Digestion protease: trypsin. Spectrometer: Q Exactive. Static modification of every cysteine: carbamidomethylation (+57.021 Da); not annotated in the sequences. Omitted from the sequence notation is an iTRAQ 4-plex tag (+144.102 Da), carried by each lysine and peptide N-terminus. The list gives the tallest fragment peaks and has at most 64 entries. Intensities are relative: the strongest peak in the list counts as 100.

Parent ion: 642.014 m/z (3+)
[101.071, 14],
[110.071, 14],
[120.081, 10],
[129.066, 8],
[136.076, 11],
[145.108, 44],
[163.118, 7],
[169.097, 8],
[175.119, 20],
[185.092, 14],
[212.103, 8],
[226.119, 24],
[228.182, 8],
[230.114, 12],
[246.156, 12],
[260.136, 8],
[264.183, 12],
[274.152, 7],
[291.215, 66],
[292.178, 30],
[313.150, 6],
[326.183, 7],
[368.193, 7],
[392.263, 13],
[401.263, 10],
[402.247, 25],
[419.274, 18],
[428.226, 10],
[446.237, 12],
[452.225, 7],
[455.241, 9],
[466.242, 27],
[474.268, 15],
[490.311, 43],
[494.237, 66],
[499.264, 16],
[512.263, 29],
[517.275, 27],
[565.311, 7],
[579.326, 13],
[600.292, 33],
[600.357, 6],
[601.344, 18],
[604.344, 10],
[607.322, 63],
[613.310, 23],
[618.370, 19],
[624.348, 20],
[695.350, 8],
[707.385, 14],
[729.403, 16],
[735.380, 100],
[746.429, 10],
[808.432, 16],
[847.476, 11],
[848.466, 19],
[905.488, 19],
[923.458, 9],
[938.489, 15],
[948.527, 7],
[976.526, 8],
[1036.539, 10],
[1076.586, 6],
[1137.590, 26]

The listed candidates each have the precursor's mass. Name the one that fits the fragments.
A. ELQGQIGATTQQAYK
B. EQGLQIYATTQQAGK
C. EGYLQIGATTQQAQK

The answer is EGYLQIGATTQQAQK, option C. Matched b and y ions per candidate: 2 for A, 5 for B and 15 for C.

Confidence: 99%
Matched peaks: immonium Q 101.071; GA internal 129.066; immonium Y 136.076; tag ion 145.108; TQ-H2O internal 212.103; TQ internal 230.114; a1 246.156; b1 274.152; y1 291.215; y2-H2O 401.263; y2-NH3 402.247; y2 419.274; a3 466.242; y3 490.311; b3 494.237; a4 579.326; y4-H2O 600.357; y4-NH3 601.344; b4 607.322; y4 618.370; a5 707.385; y5-NH3 729.403; b5 735.380; y5 746.429; y6 847.476; b6 848.466; b7 905.488; y7 948.527; b8 976.526; y9 1076.586